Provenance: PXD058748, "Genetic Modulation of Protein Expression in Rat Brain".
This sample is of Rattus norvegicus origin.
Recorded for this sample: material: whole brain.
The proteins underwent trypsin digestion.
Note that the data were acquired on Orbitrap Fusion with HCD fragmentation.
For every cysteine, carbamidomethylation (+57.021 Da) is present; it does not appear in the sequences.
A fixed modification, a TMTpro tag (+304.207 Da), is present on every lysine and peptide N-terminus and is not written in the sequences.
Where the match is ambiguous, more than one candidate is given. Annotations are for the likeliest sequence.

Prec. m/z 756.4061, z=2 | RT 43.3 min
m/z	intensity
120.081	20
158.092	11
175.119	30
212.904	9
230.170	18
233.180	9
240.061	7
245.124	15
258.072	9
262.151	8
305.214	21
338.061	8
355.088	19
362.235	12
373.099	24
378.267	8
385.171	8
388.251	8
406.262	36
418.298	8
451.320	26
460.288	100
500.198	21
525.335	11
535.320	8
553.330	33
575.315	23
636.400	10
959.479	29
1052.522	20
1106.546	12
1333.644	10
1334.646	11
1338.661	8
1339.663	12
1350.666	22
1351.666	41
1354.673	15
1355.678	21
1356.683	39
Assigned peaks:
- y1 +R, 175.12
- y2 +S, 262.15
- y4 +VV, 460.29
- y5 +D, 575.32
- y9, 959.48
- y10 +F, 1106.55
- b1 +T, 406.26
- b2 +F, 553.33
- b7, 1052.52
- y1-NH3, 158.09
- y2-NH3, 245.12
- b2-H2O, 535.32
- a1, 378.27
- a2, 525.34
- internal PSAE, 385.17
- internal PSAED, 500.20
- imm(F), 120.08
- intact tag, 305.21
Proposed sequence: TFPSAEDVVSR
Estimated confidence: 99%
Matched intensity: 55%; Organism: Rattus norvegicus; Precursor neutral mass: 1510.798 Da; Order not fixed by the main ion series: P3-E6